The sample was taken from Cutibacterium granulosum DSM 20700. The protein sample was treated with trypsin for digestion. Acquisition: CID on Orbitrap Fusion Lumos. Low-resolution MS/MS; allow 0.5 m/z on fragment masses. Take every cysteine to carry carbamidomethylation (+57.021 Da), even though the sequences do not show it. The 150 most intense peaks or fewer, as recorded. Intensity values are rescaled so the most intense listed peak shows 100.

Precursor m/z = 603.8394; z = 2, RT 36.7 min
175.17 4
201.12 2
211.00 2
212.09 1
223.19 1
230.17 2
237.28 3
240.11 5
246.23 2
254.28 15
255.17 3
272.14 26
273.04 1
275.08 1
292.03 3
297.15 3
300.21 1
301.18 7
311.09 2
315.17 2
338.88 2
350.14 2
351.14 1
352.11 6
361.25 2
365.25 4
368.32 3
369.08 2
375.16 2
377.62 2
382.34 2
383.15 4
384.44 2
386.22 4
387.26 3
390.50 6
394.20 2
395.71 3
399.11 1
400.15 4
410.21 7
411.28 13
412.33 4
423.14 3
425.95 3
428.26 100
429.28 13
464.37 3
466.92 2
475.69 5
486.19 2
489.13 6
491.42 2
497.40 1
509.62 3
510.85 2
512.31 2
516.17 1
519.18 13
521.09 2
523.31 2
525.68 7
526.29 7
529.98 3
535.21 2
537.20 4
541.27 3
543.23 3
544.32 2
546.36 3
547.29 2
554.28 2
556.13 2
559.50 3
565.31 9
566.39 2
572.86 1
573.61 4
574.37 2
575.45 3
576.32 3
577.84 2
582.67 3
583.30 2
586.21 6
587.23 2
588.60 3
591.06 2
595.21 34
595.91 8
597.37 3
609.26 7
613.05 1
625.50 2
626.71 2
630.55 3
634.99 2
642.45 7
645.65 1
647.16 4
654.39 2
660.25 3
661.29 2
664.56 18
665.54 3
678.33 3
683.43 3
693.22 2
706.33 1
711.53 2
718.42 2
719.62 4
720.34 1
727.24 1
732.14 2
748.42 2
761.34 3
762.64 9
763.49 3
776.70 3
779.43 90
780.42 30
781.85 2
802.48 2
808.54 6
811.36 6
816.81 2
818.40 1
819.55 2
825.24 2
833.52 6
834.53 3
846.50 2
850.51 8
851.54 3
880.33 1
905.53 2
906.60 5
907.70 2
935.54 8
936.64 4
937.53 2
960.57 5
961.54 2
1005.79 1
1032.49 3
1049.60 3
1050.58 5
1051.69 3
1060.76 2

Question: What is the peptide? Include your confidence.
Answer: GISVAHVDRPR (99%)

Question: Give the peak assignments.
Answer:
  175.17 y(1)
  240.11 b(3)-H2O
  254.28 y(2)-H2O
  272.14 y(2)
  411.28 y(3)-NH3
  412.33 y(3)-NH3 13C
  428.26 y(3) or b(5)
  519.18 y(9)++
  526.29 y(4)-NH3
  543.23 y(4)
  565.31 b(6)
  566.39 b(6) 13C
  595.21 precursor-H2O++
  642.45 y(5)
  664.56 b(7)
  665.54 b(7) 13C
  779.43 y(6)
  780.42 y(6) 13C
  850.51 y(7)
  851.54 y(7) 13C
  935.54 b(9)
  936.64 b(9) 13C
  1032.49 b(10)

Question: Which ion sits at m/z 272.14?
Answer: The m/z 272.14 peak is y(2), meaning the last 2 residues (PR), charge 1+.

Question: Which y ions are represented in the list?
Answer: y1, y2, y4, y5, y6, y7 and y9.